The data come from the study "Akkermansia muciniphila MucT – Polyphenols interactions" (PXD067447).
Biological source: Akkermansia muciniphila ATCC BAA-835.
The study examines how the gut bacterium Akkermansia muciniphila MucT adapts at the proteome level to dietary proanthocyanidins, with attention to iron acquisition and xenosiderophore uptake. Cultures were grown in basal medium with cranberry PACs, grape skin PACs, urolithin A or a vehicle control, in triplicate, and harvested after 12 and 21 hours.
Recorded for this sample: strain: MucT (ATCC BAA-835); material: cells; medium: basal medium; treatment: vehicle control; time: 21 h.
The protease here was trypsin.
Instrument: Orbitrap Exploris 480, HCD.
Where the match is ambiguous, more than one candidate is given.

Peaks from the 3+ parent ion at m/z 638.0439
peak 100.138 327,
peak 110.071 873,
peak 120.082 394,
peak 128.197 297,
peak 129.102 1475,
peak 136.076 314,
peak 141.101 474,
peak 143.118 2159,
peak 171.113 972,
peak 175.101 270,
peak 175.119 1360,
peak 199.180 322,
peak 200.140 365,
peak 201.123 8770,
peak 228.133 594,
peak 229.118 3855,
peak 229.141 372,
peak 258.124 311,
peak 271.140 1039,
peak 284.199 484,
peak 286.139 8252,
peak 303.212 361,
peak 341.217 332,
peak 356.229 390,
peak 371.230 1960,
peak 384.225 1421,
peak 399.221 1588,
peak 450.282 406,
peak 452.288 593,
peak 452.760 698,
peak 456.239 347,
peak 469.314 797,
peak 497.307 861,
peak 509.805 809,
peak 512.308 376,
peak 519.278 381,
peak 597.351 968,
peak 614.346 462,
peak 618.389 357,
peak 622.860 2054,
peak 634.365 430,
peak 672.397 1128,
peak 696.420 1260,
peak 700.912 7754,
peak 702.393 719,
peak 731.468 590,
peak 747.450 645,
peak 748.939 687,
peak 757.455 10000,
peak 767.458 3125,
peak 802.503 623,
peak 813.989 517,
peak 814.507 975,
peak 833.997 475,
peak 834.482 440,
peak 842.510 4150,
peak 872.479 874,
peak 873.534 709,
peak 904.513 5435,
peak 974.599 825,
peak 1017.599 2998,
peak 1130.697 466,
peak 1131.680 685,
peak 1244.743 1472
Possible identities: {"DLGILGVNILHAVFFKR": "99%"}
Theoretical neutral mass: 1911.1094 Da
Share of listed intensity explained: 83%
Backbone bonds with an ion: 15 of 16
Protein match: Nicotinate-nucleotide adenylyltransferase (Amuc_2124, B2UPQ5)
Position in protein: 156-172
Organism: Akkermansia muciniphila
Precursor neutral mass: 1911.110 Da
Order taken from the database: D1-L2
Ion assignments:
peak 100.138 327 "?",
peak 110.071 873 "imm(H)",
peak 120.082 394 "imm(F)",
peak 128.197 297 "?",
peak 129.102 1475 "?",
peak 136.076 314 "?",
peak 141.101 474 "?",
peak 143.118 2159 "LG-28 internal",
peak 171.113 972 "LG internal",
peak 175.101 270 "?",
peak 175.119 1360 "y(1)",
peak 199.180 322 "?",
peak 200.140 365 "NI-28 internal",
peak 201.123 8770 "a(2)",
peak 228.133 594 "NI internal",
peak 229.118 3855 "b(2)",
peak 229.141 372 "?",
peak 258.124 311 "?",
peak 271.140 1039 "GVN internal",
peak 284.199 484 "LGI internal",
peak 286.139 8252 "b(3)",
peak 303.212 361 "y(2)",
peak 341.217 332 "NIL internal",
peak 356.229 390 "?",
peak 371.230 1960 "a(4)",
peak 384.225 1421 "y(6)^2",
peak 399.221 1588 "b(4)",
peak 450.282 406 "y(3)",
peak 452.288 593 "?",
peak 452.760 698 "y(7)^2",
peak 456.239 347 "?",
peak 469.314 797 "?",
peak 497.307 861 "?",
peak 509.805 809 "?",
peak 512.308 376 "b(5)",
peak 519.278 381 "?",
peak 597.351 968 "y(4)",
peak 614.346 462 "y(10)-17^2",
peak 618.389 357 "?",
peak 622.860 2054 "y(10)^2",
peak 634.365 430 "?",
peak 672.397 1128 "y(11)^2",
peak 696.420 1260 "y(5)",
peak 700.912 7754 "y(12)^2",
peak 702.393 719 "?",
peak 731.468 590 "?",
peak 747.450 645 "?",
peak 748.939 687 "y(13)-17^2",
peak 757.455 10000 "y(13)^2",
peak 767.458 3125 "y(6)",
peak 802.503 623 "?",
peak 813.989 517 "y(14)^2",
peak 814.507 975 "?",
peak 833.997 475 "y(15)-17^2",
peak 834.482 440 "?",
peak 842.510 4150 "y(15)^2",
peak 872.479 874 "?",
peak 873.534 709 "?",
peak 904.513 5435 "y(7)",
peak 974.599 825 "?",
peak 1017.599 2998 "y(8)",
peak 1130.697 466 "y(9)",
peak 1131.680 685 "?",
peak 1244.743 1472 "y(10)"